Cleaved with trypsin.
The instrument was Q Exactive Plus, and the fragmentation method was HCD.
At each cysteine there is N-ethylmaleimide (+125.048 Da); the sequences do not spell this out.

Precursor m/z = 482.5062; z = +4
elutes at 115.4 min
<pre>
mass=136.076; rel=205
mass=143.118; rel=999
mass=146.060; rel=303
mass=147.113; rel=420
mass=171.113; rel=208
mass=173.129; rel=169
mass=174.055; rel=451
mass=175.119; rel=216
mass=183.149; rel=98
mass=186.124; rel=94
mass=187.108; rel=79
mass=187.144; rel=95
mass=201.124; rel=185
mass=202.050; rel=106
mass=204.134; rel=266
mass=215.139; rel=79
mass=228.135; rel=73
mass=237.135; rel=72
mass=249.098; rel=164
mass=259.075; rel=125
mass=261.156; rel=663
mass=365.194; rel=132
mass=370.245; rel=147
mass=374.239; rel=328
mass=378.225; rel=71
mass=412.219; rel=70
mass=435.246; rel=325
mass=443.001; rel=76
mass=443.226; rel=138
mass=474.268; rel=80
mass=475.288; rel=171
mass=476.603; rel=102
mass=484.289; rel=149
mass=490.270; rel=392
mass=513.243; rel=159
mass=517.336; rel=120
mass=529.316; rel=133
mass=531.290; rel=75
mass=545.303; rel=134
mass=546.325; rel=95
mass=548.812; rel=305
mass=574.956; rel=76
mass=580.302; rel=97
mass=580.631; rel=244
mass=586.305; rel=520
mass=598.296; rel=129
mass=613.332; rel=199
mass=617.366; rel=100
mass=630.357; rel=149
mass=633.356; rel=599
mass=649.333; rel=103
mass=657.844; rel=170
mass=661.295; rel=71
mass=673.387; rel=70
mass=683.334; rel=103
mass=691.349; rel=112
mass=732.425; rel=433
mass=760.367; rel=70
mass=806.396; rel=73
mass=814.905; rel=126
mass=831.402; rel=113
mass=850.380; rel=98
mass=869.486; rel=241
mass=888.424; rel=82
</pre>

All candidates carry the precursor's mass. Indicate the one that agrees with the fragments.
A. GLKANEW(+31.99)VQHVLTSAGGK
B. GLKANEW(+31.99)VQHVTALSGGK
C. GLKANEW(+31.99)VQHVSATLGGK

Candidate C.

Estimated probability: 90%
Peak annotations: 143.12 a2, 147.11 y1, 171.11 b2, 186.12 y2-H2O, 187.11 y2-NH3, 187.14 int TL-CO, 204.13 y2, 215.14 int TL, 228.14 int VQ, 237.14 int HV, 261.16 y3, 365.19 int VQH, 370.25 b4, 374.24 y4, 435.25 y9++, 443.23 int KANE, 475.29 y5, 484.29 b5, 490.27 y10-H2O++, 546.33 y6, 548.81 y11++, 586.31 y16+++, 598.30 b10++, 613.33 b6, 633.36 y7, 649.33 y12-NH3++, 657.84 y12++, 691.35 b12++, 732.43 y8, 806.40 y15-NH3++, 814.91 y15++, 831.40 b7, 869.49 y9